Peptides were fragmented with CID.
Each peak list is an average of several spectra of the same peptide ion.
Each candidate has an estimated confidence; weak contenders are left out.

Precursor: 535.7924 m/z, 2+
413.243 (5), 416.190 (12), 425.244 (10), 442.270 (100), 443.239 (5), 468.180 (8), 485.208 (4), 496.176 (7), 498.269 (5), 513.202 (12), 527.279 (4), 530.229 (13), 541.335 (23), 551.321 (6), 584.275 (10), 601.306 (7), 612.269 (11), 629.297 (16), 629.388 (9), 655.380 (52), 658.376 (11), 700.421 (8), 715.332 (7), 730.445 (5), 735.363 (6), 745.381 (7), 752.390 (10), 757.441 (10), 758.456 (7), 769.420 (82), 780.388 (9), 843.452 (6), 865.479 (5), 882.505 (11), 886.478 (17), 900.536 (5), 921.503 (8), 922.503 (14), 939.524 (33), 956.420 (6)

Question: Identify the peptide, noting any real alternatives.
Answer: MGLNNVPGLR
Reliability: 99%

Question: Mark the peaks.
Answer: 416.190: b(4) | 425.244: y(4)-NH3 | 442.270: y(4) | 513.202: b(5)-NH3 | 530.229: b(5) | 541.335: y(5) | 601.306: a(6) | 612.269: b(6)-NH3 | 629.297: b(6) | 655.380: y(6) | 752.390: y(7)-NH3 | 769.420: y(7) | 865.479: y(8)-NH3 | 882.505: y(8) | 922.503: y(9)-NH3 | 939.524: y(9)

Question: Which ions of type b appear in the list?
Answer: b4, b5 and b6.

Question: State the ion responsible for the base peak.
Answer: The peak at m/z 442.270 belongs to y(4), i.e. the last 4 residues (PGLR), charge 1+.